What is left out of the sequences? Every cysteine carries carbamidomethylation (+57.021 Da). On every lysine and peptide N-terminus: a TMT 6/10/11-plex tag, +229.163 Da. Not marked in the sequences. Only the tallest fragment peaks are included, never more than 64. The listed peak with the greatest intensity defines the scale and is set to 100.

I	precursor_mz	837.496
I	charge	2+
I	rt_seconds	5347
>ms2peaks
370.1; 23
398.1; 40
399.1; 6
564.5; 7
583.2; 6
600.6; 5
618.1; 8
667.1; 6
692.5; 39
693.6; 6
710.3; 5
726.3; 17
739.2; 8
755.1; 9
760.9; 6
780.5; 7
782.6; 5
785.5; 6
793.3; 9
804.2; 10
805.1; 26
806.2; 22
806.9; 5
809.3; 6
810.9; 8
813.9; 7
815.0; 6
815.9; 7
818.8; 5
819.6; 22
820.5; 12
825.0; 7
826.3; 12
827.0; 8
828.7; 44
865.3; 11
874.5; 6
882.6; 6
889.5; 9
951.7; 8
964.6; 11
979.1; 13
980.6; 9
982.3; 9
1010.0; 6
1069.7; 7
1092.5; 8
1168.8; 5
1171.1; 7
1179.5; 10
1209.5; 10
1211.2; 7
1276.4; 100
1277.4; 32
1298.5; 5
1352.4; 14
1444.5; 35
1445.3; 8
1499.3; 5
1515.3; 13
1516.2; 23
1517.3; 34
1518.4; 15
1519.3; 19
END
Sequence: PAPSISSISQTK [99%]
Modified residues: only the fixed ones
Elemental formula: C68[13C]8H130N16[15N]2O23
Calculated monoisotopic mass: 1672.9765 Da
Cleavages seen: 6 of 11
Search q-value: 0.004
Precursor neutral mass: 1672.977 Da
Order not shown by the fragments: P1-A2, I5-S7, S9-T11
Fragment matches: 692.5 y4, 805.1 y5, 1092.5 y8, 1179.5 y9, 1276.4 y10, 398.1 b2, 982.3 b8, 1298.5 b11, 874.5 y6-H2O, 370.1 a2, 667.1 a5, 828.7 precursor-H2O²⁺, 399.1 b2+i, 693.6 y4+i, 1277.4 y10+i

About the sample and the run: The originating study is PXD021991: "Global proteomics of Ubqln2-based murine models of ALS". The study covers Homo sapiens and Mus musculus. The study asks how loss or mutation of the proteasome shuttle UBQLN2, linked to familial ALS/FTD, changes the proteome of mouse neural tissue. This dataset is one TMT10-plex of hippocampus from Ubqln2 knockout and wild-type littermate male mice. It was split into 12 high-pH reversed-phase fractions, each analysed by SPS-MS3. The sample: material: hippocampus; tmt channels: Ubqln2 knockout and wild type littermates mixed; method: TMT10-plex SPS-MS3, Orbitrap Fusion; fraction: 11. Digestion was done with trypsin. Fragmentation was carried out by CID. MS2 resolution: low (0.5 m/z tolerance).